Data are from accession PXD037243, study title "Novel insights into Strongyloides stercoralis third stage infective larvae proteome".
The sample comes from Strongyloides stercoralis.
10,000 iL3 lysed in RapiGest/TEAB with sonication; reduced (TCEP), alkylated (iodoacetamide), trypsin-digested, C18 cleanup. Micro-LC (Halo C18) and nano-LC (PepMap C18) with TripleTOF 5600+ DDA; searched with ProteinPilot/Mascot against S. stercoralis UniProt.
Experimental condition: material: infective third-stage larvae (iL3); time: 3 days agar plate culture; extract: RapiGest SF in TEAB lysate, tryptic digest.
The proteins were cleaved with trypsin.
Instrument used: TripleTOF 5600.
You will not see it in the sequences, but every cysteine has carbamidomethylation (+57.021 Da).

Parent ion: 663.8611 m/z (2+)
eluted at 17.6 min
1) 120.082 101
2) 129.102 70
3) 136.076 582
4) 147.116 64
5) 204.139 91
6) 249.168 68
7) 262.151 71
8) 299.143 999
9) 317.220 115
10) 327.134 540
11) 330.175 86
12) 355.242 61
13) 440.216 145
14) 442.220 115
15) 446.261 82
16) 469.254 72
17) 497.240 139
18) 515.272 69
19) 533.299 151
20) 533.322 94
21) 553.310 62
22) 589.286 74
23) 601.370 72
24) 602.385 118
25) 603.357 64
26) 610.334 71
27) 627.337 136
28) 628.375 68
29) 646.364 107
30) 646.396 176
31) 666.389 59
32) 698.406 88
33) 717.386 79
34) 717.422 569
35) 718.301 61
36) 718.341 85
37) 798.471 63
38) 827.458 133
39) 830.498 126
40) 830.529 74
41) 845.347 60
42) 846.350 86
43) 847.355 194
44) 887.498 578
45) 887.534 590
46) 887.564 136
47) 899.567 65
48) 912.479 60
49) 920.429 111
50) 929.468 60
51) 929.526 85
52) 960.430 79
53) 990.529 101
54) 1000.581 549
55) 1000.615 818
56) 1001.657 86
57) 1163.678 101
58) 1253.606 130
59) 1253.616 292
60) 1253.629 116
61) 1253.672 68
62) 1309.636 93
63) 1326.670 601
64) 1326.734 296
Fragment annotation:
y1 +K 147.116
y2 +G 204.139
y3 +L 317.220
y4 +E 446.261
y5 +S 533.299
y7 +AL 717.422
y8 +L 830.498
y9 +G 887.534
y10 +L 1000.615
y11 +Y 1163.678
b2 +YY 327.134
b3 +L 440.216
b4 +G 497.240
b5 +L 610.334
y1-H2O 129.102
y5-H2O 515.272
y6-H2O 628.375
a2 299.143
precursor 1326.734
immonium Y 136.076
ID: YYLGLALSELGK
Conf.: 90%
PTMs: none
Chemical formula: C63H99N13O18
Calculated monoisotopic mass: 1325.7231 Da
Precursor error: -11.6 ppm
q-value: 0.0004
Source protein: TPR_REGION domain-containing protein (A0A0K0EHB5)
Location: 209-220
Organism: Strongyloides stercoralis
Measured neutral mass: 1325.708 Da